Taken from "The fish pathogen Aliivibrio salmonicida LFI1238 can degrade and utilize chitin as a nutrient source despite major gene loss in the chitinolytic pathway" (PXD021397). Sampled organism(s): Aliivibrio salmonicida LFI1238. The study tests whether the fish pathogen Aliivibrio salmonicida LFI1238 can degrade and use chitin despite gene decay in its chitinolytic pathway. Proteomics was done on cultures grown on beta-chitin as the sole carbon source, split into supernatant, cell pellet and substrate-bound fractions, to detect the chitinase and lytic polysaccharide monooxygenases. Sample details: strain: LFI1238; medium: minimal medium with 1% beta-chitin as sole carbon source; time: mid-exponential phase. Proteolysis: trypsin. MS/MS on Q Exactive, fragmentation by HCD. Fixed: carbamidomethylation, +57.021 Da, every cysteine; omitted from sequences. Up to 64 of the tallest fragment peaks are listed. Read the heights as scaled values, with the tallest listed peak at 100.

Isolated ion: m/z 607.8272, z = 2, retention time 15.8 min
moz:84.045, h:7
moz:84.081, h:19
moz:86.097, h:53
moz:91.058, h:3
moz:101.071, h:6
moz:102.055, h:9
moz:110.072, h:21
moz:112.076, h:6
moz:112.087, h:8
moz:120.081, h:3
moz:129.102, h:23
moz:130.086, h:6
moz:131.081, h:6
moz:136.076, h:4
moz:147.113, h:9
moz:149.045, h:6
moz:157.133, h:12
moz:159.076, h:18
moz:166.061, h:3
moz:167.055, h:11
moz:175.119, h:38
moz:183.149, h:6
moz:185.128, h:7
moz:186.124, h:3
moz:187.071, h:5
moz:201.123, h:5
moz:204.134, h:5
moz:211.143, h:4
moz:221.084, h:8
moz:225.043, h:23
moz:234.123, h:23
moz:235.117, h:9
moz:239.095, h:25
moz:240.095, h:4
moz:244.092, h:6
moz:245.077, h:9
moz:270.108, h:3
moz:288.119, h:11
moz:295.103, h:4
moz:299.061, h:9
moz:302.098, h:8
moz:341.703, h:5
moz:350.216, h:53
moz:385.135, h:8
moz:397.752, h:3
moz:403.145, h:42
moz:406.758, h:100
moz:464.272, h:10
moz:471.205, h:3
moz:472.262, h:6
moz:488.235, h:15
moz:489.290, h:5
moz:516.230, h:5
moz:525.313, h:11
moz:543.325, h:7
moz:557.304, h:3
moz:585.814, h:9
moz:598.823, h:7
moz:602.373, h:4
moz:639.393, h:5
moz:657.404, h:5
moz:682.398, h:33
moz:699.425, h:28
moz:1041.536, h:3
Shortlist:
- TGEDIPISARR - 99%
Mods: none | Molecular formula: C50H87N17O18 | Explained intensity: 64% | Cleavages seen: 8 of 10 | Protein's organism: Aliivibrio salmonicida | Measured neutral mass: 1213.640 Da
Annotated peaks:
moz:84.045, h:7, label:imm. E-H2O
moz:84.081, h:19, label:?
moz:86.097, h:53, label:imm. L/I
moz:91.058, h:3, label:?
moz:101.071, h:6, label:?
moz:102.055, h:9, label:imm. E
moz:110.072, h:21, label:?
moz:112.076, h:6, label:?
moz:112.087, h:8, label:imm. R-NH3
moz:120.081, h:3, label:?
moz:129.102, h:23, label:?
moz:130.086, h:6, label:?
moz:131.081, h:6, label:a2
moz:136.076, h:4, label:?
moz:147.113, h:9, label:?
moz:149.045, h:6, label:?
moz:157.133, h:12, label:?
moz:159.076, h:18, label:b2
moz:166.061, h:3, label:?
moz:167.055, h:11, label:?
moz:175.119, h:38, label:y1
moz:183.149, h:6, label:int(IP-CO)
moz:185.128, h:7, label:?
moz:186.124, h:3, label:?
moz:187.071, h:5, label:int(GE)
moz:201.123, h:5, label:int(IS)
moz:204.134, h:5, label:?
moz:211.143, h:4, label:int(IP)
moz:221.084, h:8, label:?
moz:225.043, h:23, label:?
moz:234.123, h:23, label:?
moz:235.117, h:9, label:?
moz:239.095, h:25, label:?
moz:240.095, h:4, label:?
moz:244.092, h:6, label:?
moz:245.077, h:9, label:int(ED)
moz:270.108, h:3, label:b3-H2O
moz:288.119, h:11, label:b3
moz:295.103, h:4, label:?
moz:299.061, h:9, label:?
moz:302.098, h:8, label:int(GED)
moz:341.703, h:5, label:y6-NH3 2+
moz:350.216, h:53, label:y6 2+
moz:385.135, h:8, label:b4-H2O
moz:397.752, h:3, label:y7-H2O 2+
moz:403.145, h:42, label:b4
moz:406.758, h:100, label:y7 2+
moz:464.272, h:10, label:y8 2+
moz:471.205, h:3, label:?
moz:472.262, h:6, label:y4-NH3
moz:488.235, h:15, label:a5
moz:489.290, h:5, label:y4
moz:516.230, h:5, label:b5
moz:525.313, h:11, label:int(PISAR)
moz:543.325, h:7, label:?
moz:557.304, h:3, label:y10 2+
moz:585.814, h:9, label:?
moz:598.823, h:7, label:prec-H2O 2+
moz:602.373, h:4, label:y5
moz:639.393, h:5, label:?
moz:657.404, h:5, label:?
moz:682.398, h:33, label:y6-NH3
moz:699.425, h:28, label:y6
moz:1041.536, h:3, label:?